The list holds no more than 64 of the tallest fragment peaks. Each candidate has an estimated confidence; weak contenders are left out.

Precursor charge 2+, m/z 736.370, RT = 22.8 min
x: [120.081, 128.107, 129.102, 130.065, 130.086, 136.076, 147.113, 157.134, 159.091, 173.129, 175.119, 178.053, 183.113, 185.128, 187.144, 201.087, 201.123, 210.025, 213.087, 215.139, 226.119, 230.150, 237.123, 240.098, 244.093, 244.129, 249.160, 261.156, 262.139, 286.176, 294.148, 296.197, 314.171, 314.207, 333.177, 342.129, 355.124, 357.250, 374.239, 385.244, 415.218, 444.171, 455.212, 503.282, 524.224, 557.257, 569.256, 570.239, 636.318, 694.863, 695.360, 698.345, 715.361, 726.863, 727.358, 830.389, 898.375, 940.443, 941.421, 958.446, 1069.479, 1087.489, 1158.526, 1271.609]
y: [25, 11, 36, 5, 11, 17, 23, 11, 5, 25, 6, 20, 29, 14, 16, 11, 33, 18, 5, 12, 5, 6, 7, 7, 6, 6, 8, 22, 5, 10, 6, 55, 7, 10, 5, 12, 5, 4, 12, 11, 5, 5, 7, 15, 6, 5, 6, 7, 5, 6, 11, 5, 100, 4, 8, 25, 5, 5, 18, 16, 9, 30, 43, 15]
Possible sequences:
1. VTLAEQDPDELNK: 99%
Formula: C62H102N16O25
Theoretical neutral mass: 1470.7202 Da
Explained intensity: 76%
Backbone bonds with an ion: 10 of 12
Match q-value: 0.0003
Measured neutral mass: 1470.725 Da
Identified fragments: 147.113 [y1]; 261.156 [y2]; 374.239 [y3]; 503.282 [y4]; 715.361 [y6]; 830.389 [y7]; 958.446 [y8]; 1087.489 [y9]; 1158.526 [y10]; 1271.609 [y11]; 201.123 [b2]; 314.207 [b3]; 385.244 [b4]; 129.102 [y1-H2O]; 130.086 [y1-NH3]; 244.129 [y2-NH3]; 940.443 [y8-H2O]; 941.421 [y8-NH3]; 1069.479 [y9-H2O]; 183.113 [b2-H2O]; 296.197 [b3-H2O]; 173.129 [a2]; 357.250 [a4]; 727.358 [prec-H2O 2+]; 157.134 [int. LA-CO]; 185.128 [int. LA]; 187.144 [int. TL-CO]; 201.087 [int. AE]; 213.087 [int. DP]; 215.139 [int. TL]; 244.093 [int. QD]; 286.176 [int. TLA]; 314.171 [int. LAE]; 342.129 [int. PDE]; 415.218 [int. TLAE]; 444.171 [int. AEQD]; 455.212 [int. PDEL]; 569.256 [int. PDELN]

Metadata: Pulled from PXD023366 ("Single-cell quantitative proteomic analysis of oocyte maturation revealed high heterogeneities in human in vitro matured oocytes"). The sample is from Homo sapiens. Sample conditions: material: oocyte (single cell); time: metaphase II; treatment: in vivo maturation. The protein sample was treated with trypsin for digestion. Instrument and fragmentation method: Q Exactive HF, HCD.